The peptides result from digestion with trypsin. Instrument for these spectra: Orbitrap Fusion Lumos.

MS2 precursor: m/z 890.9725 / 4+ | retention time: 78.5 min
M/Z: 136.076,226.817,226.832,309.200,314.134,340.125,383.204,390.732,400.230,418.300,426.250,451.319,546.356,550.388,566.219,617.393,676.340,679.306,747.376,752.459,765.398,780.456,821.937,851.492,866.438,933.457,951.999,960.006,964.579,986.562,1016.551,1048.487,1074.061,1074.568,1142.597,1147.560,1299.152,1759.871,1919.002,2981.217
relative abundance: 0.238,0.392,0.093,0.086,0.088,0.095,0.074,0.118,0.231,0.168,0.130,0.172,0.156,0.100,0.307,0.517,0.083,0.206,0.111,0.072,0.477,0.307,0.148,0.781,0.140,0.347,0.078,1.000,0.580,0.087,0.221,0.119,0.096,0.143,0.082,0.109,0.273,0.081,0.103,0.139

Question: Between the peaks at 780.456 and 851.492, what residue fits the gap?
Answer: The difference is 71.036, which corresponds to alanine (A), residue mass 71.037.

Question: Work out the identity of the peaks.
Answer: 400.230 y(3) +PQR, 676.340 y(5) +FE, 747.376 y(6) +A, 933.457 y(7) +W, 1048.487 y(8) +D, 1147.560 y(9) +V, 1919.002 y(13), 960.006 y(13)++, 1016.551 y(14)++ +I, 1074.061 y(15)++ +D, 1142.597 y(16)++ +H, 1299.152 y(19)++ +PES, 866.438 y(19)+++, 418.300 b(1) +[TMTpro]-L, 546.356 b(2) +Q, 617.393 b(3) +A, 780.456 b(4) +Y, 851.492 b(5) +A, 964.579 b(6) +L, 765.398 b(11)++, 821.937 b(12)++ +I, 383.204 y(3)-NH3, 752.459 a(4), 314.134 internal-PES, 340.125 internal-SHD, 566.219 internal-PESHD, 679.306 internal-PESHDI, 986.562 internal-PQNK[TMTpro]VD, 136.076 immonium Y, 1074.568 y(15)++ 13C

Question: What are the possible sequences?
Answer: [TMTpro]-LQAYALPESHDIPQNK[TMTpro]VDWAFEPQR
ID confidence: 99%
Lower-ranked matches: -

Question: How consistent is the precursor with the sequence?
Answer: theoretical_mz=890.9750; error=-2.8 ppm.

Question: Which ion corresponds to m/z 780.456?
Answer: It is b(4) at m/z 780.456: the first 4 residues (LQAY), charge 1+.

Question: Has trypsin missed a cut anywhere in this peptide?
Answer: 1, after K16.

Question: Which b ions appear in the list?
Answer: b1, b2, b3, b4, b5, b6, b11 and b12.